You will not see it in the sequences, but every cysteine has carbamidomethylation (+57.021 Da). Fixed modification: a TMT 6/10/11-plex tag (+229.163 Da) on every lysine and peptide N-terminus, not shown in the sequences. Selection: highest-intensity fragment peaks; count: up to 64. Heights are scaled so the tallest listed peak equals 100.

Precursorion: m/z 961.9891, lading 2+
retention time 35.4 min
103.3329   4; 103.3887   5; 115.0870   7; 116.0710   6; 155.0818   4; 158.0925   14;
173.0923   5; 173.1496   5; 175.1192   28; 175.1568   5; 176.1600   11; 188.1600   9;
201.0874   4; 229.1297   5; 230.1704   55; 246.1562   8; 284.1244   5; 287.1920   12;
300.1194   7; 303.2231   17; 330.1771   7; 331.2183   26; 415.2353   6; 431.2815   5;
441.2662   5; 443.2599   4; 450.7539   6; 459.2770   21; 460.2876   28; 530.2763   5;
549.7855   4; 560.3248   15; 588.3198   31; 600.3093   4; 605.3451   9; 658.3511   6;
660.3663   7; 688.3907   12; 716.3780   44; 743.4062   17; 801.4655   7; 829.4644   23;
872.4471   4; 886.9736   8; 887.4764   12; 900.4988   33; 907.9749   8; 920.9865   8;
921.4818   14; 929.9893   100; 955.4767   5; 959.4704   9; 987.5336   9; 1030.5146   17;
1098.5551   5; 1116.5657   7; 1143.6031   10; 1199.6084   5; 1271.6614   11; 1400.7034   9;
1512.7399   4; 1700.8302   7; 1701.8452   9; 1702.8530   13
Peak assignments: 175.1192 [y1], 246.1562 [y2], 460.2876 [y4], 660.3663 [y6], 331.2183 [b1], 459.2770 [b2], 588.3198 [b3], 716.3780 [b4], 829.4644 [b5], 900.4988 [b6], 987.5336 [b7], 1116.5657 [b8], 158.0925 [y1-NH3], 229.1297 [y2-NH3], 330.1771 [y3-NH3], 443.2599 [y4-NH3], 743.4062 [y7-CH4SO], 872.4471 [y8-CH4SO], 1030.5146 [y10-CH4SO], 1143.6031 [y11-CH4SO], 1271.6614 [y12-CH4SO], 1400.7034 [y13-CH4SO], 441.2662 [b2-H2O], 1098.5551 [b8-H2O], 1199.6084 [b9-CH4SO], 303.2231 [a1], 431.2815 [a2], 560.3248 [a3], 801.4655 [a5], 929.9893 [prec-CH4SO 2+], 155.0818 [internal TA-H2O], 173.0923 [internal TA], 201.0874 [internal AE], 230.1704 [cleaved tag]
Top candidate: TQEQLASEM[Oxidation]AELTAR
ID confidence: confident
Other possibilities: nothing close
Theoretical neutral mass: 1921.9618 Da
Intensity explained: 72%
Bonds covered: 12 of 14
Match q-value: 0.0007
Source protein: Moesin (Msn, P26041)
Position in protein: 413-427

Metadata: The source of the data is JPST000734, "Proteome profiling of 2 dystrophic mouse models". Taxon: Mus musculus. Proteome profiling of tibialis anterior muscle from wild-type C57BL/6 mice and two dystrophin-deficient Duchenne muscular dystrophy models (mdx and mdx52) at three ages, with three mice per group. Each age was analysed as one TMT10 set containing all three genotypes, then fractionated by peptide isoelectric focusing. The sample: strain: C57BL/6 background; material: tibialis anterior muscle; health: mixed: healthy and Duchenne muscular dystrophy models; time: 80 weeks of age; multiplexed genotypes: wild type, mdx, mdx52 (3 mice each); fraction: IEF fraction 31. Digestion protease: trypsin. Measured on Q Exactive (HCD).